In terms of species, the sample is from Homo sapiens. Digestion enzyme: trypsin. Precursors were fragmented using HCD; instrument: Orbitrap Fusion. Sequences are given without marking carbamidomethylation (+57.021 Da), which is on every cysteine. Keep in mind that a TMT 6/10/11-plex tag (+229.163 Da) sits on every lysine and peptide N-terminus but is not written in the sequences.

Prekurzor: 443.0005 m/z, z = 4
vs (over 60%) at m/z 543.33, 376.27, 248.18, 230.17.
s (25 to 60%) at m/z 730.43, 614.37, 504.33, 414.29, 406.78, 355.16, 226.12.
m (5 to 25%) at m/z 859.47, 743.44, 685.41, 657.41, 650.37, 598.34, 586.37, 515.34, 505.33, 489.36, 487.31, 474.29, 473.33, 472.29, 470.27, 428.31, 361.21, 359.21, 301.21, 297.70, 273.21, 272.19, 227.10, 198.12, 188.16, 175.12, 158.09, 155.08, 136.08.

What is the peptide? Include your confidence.
AIEAAPQEPEQK
Chance of being right: 99%

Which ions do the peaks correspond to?
y1: 376.27
y2: 504.33
y4: 730.43
y5: 859.47
b1: 301.21
b2: 414.29
b3: 543.33
b4: 614.37
b5: 685.41
y2-17: 487.31
a1: 273.21
a3: 515.34
a5: 657.41
int. PQ-28: 198.12
int. PQ: 226.12
int. PQE: 355.16
cleaved tag: 230.17

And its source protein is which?
FLYWCH family member 2 (FLYWCH2, Q96CP2), residues 90 to 101.

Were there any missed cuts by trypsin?
None present.

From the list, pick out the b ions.
b1, b2, b3, b4 and b5.

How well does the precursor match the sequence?
The error is -2.5 ppm relative to the theoretical m/z of 443.0016.